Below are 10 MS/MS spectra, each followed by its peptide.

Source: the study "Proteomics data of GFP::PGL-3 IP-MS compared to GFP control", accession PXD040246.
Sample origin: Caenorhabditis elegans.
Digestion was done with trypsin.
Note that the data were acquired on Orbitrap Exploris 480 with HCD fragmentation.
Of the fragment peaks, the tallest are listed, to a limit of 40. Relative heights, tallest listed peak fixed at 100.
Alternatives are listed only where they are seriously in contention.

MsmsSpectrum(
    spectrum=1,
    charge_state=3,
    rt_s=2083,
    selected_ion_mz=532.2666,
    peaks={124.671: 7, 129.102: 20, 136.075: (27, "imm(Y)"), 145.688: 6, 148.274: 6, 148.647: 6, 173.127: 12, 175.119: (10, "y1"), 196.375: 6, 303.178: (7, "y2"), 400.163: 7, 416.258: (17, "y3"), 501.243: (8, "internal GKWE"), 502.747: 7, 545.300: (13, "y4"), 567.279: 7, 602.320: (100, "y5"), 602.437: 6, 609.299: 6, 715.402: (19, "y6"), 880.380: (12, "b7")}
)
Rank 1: YGKWEESIGEIQR
Estimated probability: 99%

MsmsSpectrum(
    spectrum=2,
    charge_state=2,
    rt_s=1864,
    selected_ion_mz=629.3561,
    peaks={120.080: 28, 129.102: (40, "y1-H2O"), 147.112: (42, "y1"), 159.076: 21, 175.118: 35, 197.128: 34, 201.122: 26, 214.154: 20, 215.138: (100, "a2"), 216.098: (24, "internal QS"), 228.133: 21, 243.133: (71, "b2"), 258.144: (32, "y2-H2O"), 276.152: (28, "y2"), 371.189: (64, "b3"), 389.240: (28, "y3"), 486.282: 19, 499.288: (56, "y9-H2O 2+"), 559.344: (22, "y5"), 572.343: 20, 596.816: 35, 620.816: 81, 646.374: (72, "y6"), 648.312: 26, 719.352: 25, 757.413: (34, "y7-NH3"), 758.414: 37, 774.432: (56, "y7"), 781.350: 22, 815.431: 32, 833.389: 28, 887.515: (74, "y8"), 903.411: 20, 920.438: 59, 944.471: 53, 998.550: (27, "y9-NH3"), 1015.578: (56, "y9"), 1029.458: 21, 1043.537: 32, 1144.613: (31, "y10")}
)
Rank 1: IEQLQSGIIEK
Estimated probability: 99%

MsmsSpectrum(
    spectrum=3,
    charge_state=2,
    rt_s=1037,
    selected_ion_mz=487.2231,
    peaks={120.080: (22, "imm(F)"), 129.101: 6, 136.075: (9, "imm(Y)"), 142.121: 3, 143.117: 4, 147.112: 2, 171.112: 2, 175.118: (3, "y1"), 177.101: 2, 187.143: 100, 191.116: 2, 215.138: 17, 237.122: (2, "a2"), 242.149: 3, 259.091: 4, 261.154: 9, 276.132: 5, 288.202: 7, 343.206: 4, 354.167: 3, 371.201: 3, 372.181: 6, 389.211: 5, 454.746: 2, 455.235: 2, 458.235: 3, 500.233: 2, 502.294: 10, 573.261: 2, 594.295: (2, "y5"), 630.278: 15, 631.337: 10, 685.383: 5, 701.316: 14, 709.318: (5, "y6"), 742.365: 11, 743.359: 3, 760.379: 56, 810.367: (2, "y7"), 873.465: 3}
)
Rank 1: YTDSAFNR
Estimated probability: 90%

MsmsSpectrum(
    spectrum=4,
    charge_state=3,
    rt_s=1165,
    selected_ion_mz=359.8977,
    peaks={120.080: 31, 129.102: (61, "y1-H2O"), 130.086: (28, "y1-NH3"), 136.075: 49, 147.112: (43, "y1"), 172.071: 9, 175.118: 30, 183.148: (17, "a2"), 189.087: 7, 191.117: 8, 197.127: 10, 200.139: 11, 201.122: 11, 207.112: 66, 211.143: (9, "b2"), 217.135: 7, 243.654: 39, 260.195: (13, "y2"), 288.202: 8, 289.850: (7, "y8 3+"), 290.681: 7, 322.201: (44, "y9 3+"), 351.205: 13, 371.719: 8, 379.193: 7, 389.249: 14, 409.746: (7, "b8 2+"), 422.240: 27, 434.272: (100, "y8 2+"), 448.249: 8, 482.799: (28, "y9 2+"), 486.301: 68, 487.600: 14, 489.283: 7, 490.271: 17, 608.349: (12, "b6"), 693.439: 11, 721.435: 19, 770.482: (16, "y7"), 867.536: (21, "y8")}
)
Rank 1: IPPGSRPILK
Estimated probability: 99%

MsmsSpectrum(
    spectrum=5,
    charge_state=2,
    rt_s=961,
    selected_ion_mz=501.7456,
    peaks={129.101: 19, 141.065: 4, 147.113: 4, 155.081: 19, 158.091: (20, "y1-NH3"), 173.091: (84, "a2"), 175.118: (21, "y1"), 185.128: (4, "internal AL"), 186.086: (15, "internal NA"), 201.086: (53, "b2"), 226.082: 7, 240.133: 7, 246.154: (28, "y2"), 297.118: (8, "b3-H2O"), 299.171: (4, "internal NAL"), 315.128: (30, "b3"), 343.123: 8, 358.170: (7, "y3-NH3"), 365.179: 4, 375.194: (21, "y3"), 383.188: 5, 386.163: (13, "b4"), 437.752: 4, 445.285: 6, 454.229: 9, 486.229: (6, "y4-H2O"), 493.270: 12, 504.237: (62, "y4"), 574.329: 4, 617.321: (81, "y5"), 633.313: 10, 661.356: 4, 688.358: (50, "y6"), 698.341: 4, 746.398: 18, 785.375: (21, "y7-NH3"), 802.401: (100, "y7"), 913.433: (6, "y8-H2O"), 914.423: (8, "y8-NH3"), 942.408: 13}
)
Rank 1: AENALEEAR
Estimated probability: 99%

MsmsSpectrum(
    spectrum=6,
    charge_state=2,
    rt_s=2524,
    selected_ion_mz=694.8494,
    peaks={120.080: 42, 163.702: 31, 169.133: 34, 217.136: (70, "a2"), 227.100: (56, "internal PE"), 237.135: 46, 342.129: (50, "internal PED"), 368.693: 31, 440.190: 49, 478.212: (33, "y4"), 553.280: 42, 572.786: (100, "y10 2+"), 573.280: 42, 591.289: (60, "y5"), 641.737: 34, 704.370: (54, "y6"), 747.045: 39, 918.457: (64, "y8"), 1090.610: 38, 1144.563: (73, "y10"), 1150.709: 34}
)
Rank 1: IMPEDVIINC[+57.0215]GK
Estimated probability: 90%

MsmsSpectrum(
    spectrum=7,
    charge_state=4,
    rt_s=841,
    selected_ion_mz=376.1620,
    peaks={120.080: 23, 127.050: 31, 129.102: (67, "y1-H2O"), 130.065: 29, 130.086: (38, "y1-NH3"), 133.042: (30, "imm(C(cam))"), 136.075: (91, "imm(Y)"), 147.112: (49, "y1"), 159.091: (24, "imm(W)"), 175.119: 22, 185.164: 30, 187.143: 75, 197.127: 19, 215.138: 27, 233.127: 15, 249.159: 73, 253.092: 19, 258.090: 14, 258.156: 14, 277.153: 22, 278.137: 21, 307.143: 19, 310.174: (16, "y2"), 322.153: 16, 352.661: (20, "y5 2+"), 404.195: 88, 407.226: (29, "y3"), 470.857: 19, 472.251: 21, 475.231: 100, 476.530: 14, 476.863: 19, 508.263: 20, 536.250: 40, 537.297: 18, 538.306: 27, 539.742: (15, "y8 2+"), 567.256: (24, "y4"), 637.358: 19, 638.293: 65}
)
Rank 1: GNDHWSTHC[+57.0215]PYK
Estimated probability: 99%

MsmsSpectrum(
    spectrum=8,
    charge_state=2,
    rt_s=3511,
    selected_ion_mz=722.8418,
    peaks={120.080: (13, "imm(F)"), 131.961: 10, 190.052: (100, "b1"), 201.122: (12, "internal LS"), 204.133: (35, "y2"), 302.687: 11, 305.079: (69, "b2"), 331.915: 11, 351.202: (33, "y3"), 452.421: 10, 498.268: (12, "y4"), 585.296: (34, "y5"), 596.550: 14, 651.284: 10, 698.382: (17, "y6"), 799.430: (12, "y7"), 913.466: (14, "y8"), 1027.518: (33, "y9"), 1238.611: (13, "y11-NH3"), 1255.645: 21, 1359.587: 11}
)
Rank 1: [+42.0106]-M[+15.9949]DLNNTLSFFGK
Estimated probability: 99%

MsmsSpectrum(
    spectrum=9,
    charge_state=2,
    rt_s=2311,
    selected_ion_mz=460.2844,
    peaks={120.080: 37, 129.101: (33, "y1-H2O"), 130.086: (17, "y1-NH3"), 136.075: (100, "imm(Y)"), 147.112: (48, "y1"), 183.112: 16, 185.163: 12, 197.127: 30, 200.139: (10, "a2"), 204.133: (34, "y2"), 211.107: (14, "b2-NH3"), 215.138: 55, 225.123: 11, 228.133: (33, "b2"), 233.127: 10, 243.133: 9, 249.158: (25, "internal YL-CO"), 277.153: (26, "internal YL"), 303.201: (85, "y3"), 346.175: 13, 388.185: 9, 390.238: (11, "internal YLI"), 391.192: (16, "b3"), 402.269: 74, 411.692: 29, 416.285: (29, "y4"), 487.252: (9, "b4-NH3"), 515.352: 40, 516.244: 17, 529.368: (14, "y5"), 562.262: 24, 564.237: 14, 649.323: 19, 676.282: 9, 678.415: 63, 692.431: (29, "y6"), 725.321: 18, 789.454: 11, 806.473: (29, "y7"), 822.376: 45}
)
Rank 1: LNYLIVGK
Estimated probability: 99%

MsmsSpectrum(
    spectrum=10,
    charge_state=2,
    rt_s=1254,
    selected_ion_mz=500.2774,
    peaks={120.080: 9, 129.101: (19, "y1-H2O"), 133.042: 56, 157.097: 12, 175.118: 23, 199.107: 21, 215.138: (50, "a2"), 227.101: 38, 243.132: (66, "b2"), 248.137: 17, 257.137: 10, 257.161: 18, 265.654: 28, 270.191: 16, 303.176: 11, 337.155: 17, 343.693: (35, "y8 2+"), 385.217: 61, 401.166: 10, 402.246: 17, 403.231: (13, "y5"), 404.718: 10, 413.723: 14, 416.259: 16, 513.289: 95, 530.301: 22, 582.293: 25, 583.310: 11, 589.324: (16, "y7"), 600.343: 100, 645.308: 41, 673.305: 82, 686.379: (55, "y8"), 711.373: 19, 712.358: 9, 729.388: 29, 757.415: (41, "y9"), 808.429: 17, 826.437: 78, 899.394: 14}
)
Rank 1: LEAPSVGGAAK
Estimated probability: 99%